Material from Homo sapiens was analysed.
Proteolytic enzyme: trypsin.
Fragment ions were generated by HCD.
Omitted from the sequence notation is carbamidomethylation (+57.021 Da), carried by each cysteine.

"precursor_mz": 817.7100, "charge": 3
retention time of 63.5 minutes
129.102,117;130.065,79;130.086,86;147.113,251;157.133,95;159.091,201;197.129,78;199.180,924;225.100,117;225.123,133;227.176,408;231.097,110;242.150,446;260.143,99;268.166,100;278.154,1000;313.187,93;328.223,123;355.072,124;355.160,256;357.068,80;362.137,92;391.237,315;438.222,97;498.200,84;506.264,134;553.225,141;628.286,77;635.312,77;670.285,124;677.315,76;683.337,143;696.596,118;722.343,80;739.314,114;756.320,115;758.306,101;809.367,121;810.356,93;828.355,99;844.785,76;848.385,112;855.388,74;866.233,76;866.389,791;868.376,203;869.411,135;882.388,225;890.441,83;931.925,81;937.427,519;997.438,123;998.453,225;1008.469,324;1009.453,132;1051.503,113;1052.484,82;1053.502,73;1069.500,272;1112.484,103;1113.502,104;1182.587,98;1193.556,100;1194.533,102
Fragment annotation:
147.113,y1 +K
278.154,y2 +M
391.237,y3 +L
506.264,y4 +D
635.312,y5 +E
722.343,y6 +S
809.367,y7 +S
866.389,y8 +G
937.427,y9 +A
1008.469,y10 +A
1193.556,y13 +GGA
882.388,y18(2+)
931.925,y19(2+) +V
997.438,y20(2+) +M
1112.484,y22(2+) +TE
227.176,b2 +LL
328.223,b3 +T
129.102,y1-H2O
130.086,y1-NH3
260.143,y2-H2O
848.385,y8-H2O
677.315,b13-H2O(2+)
199.180,a2
225.100,internal SH
231.097,internal TE
362.137,internal TEM
Candidate: LLTEMVMSHSQGGAAAGSSEDLMK selected as M+1
Reliability: probable
Molecular formula: C100H168N28O37S3
Theoretical neutral mass: 2449.1287 Da
Matched intensity: 57%
Residues the ladder does not order: M7-Q11, G12-A14